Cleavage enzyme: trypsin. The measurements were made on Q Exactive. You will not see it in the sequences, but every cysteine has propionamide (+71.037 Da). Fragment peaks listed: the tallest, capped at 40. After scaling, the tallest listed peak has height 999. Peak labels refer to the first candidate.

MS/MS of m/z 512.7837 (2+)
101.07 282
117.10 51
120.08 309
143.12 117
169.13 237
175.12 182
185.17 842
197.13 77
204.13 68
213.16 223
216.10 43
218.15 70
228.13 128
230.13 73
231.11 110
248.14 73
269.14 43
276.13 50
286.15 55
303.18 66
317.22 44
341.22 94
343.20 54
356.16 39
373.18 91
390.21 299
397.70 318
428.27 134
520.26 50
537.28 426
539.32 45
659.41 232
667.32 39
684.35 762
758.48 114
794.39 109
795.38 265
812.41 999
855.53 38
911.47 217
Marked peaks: 175.12 is y1 | 303.18 is y2 | 390.21 is y3 | 537.28 is y4 | 269.14 is y4^2 | 684.35 is y5 | 812.41 is y6 | 911.47 is y7 | 213.16 is b2 | 341.22 is b3 | 286.15 is y2-NH3 | 373.18 is y3-NH3 | 667.32 is y5-NH3 | 794.39 is y6-H2O | 795.38 is y6-NH3 | 397.70 is y6-H2O^2 | 185.17 is a2 | 216.10 is internal SQ | 228.13 is internal VQ | 248.14 is internal QF-CO | 276.13 is internal QF | 101.07 is immonium Q | 120.08 is immonium F
Plausible peptides: {"IVQFFSQR": 0.99}
Mass error: +2.6 ppm
Explained intensity: 79%
Observed mass: 1023.553 Da
Residues the ladder does not order: none